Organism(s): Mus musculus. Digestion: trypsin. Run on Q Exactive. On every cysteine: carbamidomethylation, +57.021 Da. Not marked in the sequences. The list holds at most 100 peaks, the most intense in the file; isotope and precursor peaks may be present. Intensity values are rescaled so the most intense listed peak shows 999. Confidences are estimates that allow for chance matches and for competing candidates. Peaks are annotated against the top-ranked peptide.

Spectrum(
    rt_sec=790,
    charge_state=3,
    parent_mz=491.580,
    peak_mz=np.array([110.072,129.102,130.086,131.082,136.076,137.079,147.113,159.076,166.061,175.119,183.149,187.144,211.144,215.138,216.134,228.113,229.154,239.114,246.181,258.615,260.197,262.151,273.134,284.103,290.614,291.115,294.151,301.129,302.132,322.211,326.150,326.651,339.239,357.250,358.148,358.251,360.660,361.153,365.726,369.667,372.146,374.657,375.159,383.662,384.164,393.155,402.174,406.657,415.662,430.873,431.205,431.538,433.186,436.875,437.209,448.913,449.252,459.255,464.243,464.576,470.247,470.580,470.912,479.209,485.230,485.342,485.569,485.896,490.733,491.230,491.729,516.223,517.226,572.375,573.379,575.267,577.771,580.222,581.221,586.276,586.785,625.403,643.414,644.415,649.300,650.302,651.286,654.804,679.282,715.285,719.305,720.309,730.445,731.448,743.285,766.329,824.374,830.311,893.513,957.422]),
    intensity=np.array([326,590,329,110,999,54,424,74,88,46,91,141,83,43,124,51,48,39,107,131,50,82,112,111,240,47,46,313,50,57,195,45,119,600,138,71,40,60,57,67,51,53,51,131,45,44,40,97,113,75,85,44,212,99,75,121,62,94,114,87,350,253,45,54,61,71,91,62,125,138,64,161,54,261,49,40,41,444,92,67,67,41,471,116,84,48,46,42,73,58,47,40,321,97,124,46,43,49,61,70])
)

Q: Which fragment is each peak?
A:
129.102,y1-H2O
130.086,y1-NH3
131.082,int. SA-CO
136.076,imm(Y)
137.079,imm(Y) M+1
147.113,y1
159.076,int. SA
183.149,int. PL-CO
211.144,int. PL
216.134,int. SK
260.197,y2
290.614,b4++
291.115,b4++ M+1
322.211,y6++
339.239,y3-H2O
357.250,y3
358.251,y3 M+1
365.726,y7++
372.146,b5++
406.657,b6-H2O++
415.662,b6++
433.186,b3
470.247,prec-CH4SO+++
470.580,prec-CH4SO+++ M+1
470.912,prec-CH4SO+++ M+2
485.342,y4
516.223,b4-CH4SO
517.226,b4-CH4SO M+1
572.375,y5
573.379,y5 M+1
580.222,b4
581.221,b4 M+1
625.403,y6-H2O
643.414,y6
644.415,y6 M+1
654.804,b11-H2O++
679.282,b5-CH4SO
715.285,a5
730.445,y7
731.448,y7 M+1
743.285,b5
830.311,b6
893.513,y8

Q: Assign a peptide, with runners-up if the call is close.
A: M(+15.99)REM(+15.99)YSASKPLK
Reliability: 99%
Next best: -

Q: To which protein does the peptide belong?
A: Adenosylhomocysteinase (Ahcy, P50247), residues 35 to 46; the same sequence is also encoded elsewhere (other genes: 2).

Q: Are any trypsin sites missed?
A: No cut occurred after R2, so the count is 1.

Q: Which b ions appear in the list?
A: b3, b4, b5 and b6.

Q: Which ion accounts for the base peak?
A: That peak, m/z 136.076, is imm(Y): the immonium ion of tyrosine.